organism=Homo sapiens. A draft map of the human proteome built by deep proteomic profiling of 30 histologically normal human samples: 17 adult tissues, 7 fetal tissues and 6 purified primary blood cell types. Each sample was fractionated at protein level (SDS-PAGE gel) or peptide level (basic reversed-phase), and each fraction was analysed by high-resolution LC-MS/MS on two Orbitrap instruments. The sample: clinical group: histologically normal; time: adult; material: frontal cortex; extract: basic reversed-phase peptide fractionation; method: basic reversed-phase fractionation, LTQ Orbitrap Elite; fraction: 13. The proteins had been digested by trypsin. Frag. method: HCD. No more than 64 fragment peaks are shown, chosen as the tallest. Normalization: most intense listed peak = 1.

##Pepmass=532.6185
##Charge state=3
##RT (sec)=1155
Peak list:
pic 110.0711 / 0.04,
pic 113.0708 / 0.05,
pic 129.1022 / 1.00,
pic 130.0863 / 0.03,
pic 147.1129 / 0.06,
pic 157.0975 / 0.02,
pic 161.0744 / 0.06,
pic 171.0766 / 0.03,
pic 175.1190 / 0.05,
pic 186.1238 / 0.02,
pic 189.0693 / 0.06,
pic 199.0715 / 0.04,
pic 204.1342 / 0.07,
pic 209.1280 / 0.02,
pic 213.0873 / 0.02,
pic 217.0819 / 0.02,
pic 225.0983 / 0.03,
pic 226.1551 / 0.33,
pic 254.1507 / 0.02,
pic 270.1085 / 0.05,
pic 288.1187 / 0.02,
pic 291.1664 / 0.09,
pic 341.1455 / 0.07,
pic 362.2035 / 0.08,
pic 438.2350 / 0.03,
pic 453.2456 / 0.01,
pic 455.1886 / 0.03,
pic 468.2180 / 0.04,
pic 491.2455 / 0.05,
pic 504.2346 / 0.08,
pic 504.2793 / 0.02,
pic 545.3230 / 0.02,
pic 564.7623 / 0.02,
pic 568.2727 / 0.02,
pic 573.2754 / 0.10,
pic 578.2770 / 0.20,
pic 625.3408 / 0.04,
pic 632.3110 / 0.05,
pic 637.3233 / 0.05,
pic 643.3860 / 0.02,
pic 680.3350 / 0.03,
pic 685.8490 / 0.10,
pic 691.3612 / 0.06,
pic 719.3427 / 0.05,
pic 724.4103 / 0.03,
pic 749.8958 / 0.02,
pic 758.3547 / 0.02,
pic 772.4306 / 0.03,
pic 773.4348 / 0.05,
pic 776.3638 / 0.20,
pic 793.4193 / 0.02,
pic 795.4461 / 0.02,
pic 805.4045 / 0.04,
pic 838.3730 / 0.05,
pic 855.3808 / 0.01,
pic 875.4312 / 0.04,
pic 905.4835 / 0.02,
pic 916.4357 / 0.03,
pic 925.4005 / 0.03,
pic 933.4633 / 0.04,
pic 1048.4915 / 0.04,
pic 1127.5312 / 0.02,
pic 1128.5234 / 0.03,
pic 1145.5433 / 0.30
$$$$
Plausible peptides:
* PKPKPN(+0.98)QNLSEASGK - 0.95
Elemental formula: C68H114N20O24
Error: +1.4 ppm
Share of listed intensity explained: 74%
Bonds covered: 14 of 14
Taxon: Homo sapiens
Order not fixed by the main ion series: none
Labelled peaks:
m/z 129.1022: y(1)-H2O
m/z 226.1551: b(2)
m/z 1145.5433: y(11)
m/z 578.2770: y(6)
m/z 573.2754: y(11)++
m/z 685.8490: y(13)++
m/z 291.1664: y(3)
m/z 362.2035: y(4)
m/z 204.1342: y(2)
m/z 341.1455: int PN(+0.98)Q
m/z 691.3612: y(7)
m/z 147.1129: y(1)
m/z 270.1085: int SEA-H2O
m/z 637.3233: y(12)++
m/z 773.4348: b(7)-H2O
m/z 491.2455: y(5)
m/z 805.4045: y(8)
m/z 933.4633: y(9)
m/z 199.0715: int SE-H2O
m/z 1048.4915: y(10)
m/z 455.1886: int PN(+0.98)QN
m/z 680.3350: int PKPN(+0.98)QN
m/z 130.0863: y(1)-NH3
m/z 1128.5234: y(11)-NH3
m/z 916.4357: y(9)-NH3
m/z 438.2350: int PKPN(+0.98)
m/z 568.2727: int PN(+0.98)QNL
m/z 564.7623: y(11)-NH3++
m/z 1127.5312: y(11)-H2O
m/z 186.1238: y(2)-H2O
m/z 749.8958: y(14)++
m/z 213.0873: int PN(+0.98)
m/z 288.1187: int SEA
m/z 905.4835: b(8)
m/z 209.1280: b(2)-NH3
m/z 217.0819: int SE
m/z 453.2456: b(8)++